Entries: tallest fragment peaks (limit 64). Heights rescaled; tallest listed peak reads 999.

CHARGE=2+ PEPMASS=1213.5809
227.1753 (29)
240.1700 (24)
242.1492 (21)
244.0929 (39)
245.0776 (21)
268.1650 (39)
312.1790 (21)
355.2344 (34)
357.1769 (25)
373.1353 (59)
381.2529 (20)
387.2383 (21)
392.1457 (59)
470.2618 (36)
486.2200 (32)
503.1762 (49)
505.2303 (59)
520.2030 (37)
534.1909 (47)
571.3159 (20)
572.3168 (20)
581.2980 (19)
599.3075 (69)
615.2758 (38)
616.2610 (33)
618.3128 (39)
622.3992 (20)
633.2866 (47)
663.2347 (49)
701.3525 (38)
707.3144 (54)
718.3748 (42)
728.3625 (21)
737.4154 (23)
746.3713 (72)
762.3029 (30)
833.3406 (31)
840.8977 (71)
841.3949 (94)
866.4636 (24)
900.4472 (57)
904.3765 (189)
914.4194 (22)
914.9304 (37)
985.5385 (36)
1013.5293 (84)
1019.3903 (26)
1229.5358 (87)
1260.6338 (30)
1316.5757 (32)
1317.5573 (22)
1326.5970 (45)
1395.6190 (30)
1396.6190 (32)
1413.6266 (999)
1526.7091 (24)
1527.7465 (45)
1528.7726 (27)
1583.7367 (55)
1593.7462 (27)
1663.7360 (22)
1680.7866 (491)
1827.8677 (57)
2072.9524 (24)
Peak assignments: y2 312.1790 | y3 534.1909 | y4 663.2347 | y5 762.3029 | y6 833.3406 | y7 904.3765 | y10 1229.5358 | y10²⁺ 615.2758 | y11 1316.5757 | y12 1413.6266 | y12²⁺ 707.3144 | y13 1526.7091 | y14 1583.7367 | y15 1680.7866 | y15²⁺ 840.8977 | y16 1827.8677 | b2 227.1753 | b3 355.2344 | b4 470.2618 | b5 599.3075 | b6 746.3713 | b8 900.4472 | b9 1013.5293 | y12-H2O 1395.6190 | b5-H2O 581.2980 | b6-H2O 728.3625 | a6 718.3748 | a9 985.5385 | internal-LQ 242.1492 | internal-QD 244.0929 | internal-DE 245.0776 | internal-PGI 268.1650 | internal-LQD 357.1769 | internal-QDE 373.1353 | internal-DEF 392.1457 | internal-LQDE 486.2200 | internal-QDEF 520.2030 | y15²⁺ 13C 841.3949 | y12-H2O 13C 1396.6190
Match: LLQDEFPGIPSPLDAAVEC(+119.00)HR
Chance of being right: 90%
Mods: cysteinylation on C19
Monoisotopic mass: 2425.1406 Da
Precursor error: +2.7 ppm
Protein match: Hemopexin (HPX, P02790)
Taxon: Homo sapiens
Residues the ladder does not order: P12-D14, H20-R21

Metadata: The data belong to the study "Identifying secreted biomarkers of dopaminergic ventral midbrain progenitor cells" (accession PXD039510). Source species: Homo sapiens. Protein digestion was performed with trypsin. Acquired with HCD fragmentation.